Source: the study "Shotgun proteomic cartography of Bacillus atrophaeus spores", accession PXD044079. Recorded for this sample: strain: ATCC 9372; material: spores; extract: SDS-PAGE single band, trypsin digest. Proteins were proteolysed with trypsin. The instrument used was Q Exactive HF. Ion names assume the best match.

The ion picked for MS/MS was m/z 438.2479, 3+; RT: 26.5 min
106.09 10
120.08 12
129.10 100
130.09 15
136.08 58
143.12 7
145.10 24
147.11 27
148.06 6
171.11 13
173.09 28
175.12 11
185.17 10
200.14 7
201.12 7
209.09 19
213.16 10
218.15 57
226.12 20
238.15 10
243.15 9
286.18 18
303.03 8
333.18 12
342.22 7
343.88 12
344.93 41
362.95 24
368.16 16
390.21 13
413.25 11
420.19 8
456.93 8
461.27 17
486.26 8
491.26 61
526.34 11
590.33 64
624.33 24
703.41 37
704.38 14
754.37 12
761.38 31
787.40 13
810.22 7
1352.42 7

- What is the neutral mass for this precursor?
  The expression (m/z − 1.00728) × 3 evaluates to 1311.722 Da.

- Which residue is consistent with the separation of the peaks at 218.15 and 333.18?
  Gap: 115.03 | Match: aspartate (D) | Residue mass: 115.03

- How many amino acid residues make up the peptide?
  The peptide is 11 residues long.

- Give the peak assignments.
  {"y1-H2O": 129.10, "y1-NH3": 130.09, "Y immonium": 136.08, "y1": 147.11, "y2-H2O": 200.14, "y2-NH3": 201.12, "y2": 218.15, "b2-NH3": 226.12, "b2": 243.15, "y3": 333.18, "b3": 342.22, "b4": 413.25, "y4": 461.27, "y8++": 486.26, "b5": 526.34, "y5": 624.33, "y6": 787.40}

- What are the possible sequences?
  NKVALYYKDAK, probability 99%
Likely also present: TAIVTGASR (2+), giving b2 173.09, y1 175.12, b3 286.18, y4 390.21, y5 491.26, y6 590.33, y7 703.41